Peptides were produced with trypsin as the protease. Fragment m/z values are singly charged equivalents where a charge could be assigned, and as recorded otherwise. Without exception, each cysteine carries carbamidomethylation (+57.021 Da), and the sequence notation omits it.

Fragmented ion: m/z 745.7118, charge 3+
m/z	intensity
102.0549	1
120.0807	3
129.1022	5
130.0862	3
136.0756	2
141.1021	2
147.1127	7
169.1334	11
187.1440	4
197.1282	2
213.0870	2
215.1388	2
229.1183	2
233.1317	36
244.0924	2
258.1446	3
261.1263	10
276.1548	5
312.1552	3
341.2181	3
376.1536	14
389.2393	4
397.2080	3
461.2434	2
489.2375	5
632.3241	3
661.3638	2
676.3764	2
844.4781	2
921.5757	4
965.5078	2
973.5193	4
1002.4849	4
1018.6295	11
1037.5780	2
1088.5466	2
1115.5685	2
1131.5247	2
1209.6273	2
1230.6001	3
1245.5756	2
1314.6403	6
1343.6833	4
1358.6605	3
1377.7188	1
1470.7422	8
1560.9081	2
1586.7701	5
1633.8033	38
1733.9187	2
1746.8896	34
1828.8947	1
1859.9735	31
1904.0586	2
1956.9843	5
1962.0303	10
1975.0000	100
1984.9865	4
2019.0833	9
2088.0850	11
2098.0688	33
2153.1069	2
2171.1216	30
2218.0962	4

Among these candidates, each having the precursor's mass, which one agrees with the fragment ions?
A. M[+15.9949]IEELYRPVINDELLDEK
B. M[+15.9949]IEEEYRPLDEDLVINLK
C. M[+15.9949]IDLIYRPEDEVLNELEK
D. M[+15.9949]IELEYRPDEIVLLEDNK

C, which is M[+15.9949]IDLIYRPEDEVLNELEK. For the b and y ions, the match counts are 6 for A, 4 for B, 18 for C and 5 for D.

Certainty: high, 99%
Fragment ions:
147.1127  y_1 +K
276.1548  y_2 +E
389.2393  y_3 +L
632.3241  y_5 +NE
844.4781  y_7 +VL
973.5193  y_8 +E
1088.5466  y_9 +D
1314.6403  y_11 +PE
1470.7422  y_12 +R
1633.8033  y_13 +Y
1746.8896  y_14 +I
1859.9735  y_15 +L
1975.0000  y_16 +D
2088.0850  y_17 +I
261.1263  b_2 +M[+15.9949]I
376.1536  b_3 +D
489.2375  b_4 +L
461.2434  b_7(2+) +IYR
129.1022  y_1-H2O
130.0862  y_1-NH3
258.1446  y_2-H2O
1956.9843  y_16-H2O
197.1282  b_2-CH4SO
312.1552  b_3-CH4SO
1245.5756  b_10-NH3
1586.7701  b_13-NH3
233.1317  a_2
229.1183  ID internal
244.0924  NE internal
102.0549  E immonium
136.0756  Y immonium